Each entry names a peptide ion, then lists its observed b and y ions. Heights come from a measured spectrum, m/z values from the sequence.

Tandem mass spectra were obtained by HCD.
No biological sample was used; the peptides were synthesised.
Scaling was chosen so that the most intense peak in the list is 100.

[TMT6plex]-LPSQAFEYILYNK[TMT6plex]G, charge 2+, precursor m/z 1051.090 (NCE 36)
343.254;100 [b1]
433.297;16 [y2]
440.307;3 [b2]
527.339;7 [b3]
547.340;29 [y3]
655.398;13 [b4]
710.403;37 [y4]
726.435;15 [b5]
823.488;32 [y5]
873.503;8 [b6]
936.572;13 [y6]
1002.546;19 [b7]
1013.574;2 [b13++]
1099.635;17 [y7]
1165.609;20 [b8]
1228.677;11 [y8]
1278.693;11 [b9]
1375.746;9 [y9]
1391.777;9 [b10]
1446.783;6 [y10]
1554.841;3 [b11]
1758.926;10 [y13]

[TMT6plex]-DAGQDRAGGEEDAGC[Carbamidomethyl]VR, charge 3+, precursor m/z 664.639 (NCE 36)
175.119;43 [y1]
345.197;22 [b1]
416.234;8 [b2]
436.725;19 [b6++]
491.239;11 [y4]
562.277;70 [y5]
593.786;14 [b10++]
601.314;14 [b4]
638.789;41 [y12++]
658.307;11 [b11++]
677.304;14 [y6]
715.821;100 [b12++]
716.341;76 [b5]
751.339;8 [b13++]
779.850;16 [b14++]
788.842;8 [y15++]
806.346;14 [y7]
824.361;32 [y16++]
859.866;24 [b15++]
909.400;11 [b16++]
992.410;11 [y9]
1049.432;22 [y10]
1120.469;14 [y11]

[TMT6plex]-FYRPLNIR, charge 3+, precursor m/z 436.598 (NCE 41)
175.119;93 [y1]
288.203;13 [y2]
306.695;8 [y5++]
348.705;14 [b3++]
377.239;84 [b1]
384.746;3 [y6++]
397.232;7 [b4++]
402.246;32 [y3]
453.774;7 [b5++]
466.277;11 [y7++]
510.795;26 [b6++]
515.330;36 [y4]
540.302;39 [b2]
612.383;100 [y5]
793.456;1 [b4]
1020.583;2 [b6]

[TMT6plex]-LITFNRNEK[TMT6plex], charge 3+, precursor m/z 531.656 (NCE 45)
343.254;100 [b1]
376.276;53 [y1]
388.235;4 [y4++]
456.338;73 [b2]
487.803;6 [b6++]
505.318;28 [y2]
518.790;3 [y6++]
544.824;2 [b7++]
557.386;66 [b3]
569.314;7 [y7++]
609.346;4 [b8++]
619.361;37 [y3]
625.856;10 [y8++]
704.454;14 [b4]
775.462;3 [y4]
818.497;13 [b5]
889.505;2 [y5]
1036.574;4 [y6]
1137.621;4 [y7]
1217.684;1 [b8]
1250.705;2 [y8]

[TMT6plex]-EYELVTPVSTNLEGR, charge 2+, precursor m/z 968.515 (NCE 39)
175.119;18 [y1]
232.140;43 [y2]
359.213;66 [b1]
361.183;6 [y3]
474.267;8 [y4]
522.276;32 [b2]
588.310;7 [y5]
651.319;100 [b3]
689.358;6 [y6]
764.403;72 [b4]
776.390;11 [y7]
863.471;48 [b5]
875.458;2 [y8]
964.519;37 [b6]
972.511;47 [y9]
1073.559;27 [y10]
1160.640;5 [b8]
1172.627;23 [y11]
1285.711;18 [y12]
1348.720;1 [b10]
1414.754;8 [y13]
1577.817;9 [y14]

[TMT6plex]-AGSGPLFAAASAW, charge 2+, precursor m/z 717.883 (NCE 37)
205.097;22 [y1]
276.134;11 [y2]
301.207;4 [b1]
358.229;3 [b2]
363.166;1 [y3]
445.261;4 [b3]
502.282;21 [b4]
599.335;2 [b5]
712.419;100 [b6]
859.488;24 [b7]
930.525;18 [b8]
1001.562;10 [b9]
1072.599;3 [b10]
1159.631;2 [b11]

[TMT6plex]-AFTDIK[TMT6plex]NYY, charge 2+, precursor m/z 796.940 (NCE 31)
182.081;5 [y1]
301.207;47 [b1]
448.276;21 [b2]
549.323;15 [b3]
567.850;35 [b6++]
624.871;43 [b7++]
664.350;100 [b4]
706.403;53 [b8++]
777.434;23 [b5]
816.445;37 [y4]
929.529;70 [y5]
1044.556;20 [y6]
1145.604;26 [y7]
1292.672;25 [y8]

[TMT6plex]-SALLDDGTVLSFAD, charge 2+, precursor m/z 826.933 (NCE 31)
134.045;7 [y1]
205.082;24 [y2]
352.150;15 [y3]
439.182;9 [y4]
501.323;24 [b3]
614.407;36 [b4]
729.434;27 [b5]
844.461;30 [b6]
901.483;27 [b7]
1002.531;100 [b8]
1101.599;93 [b9]
1214.683;42 [b10]
1301.715;15 [b11]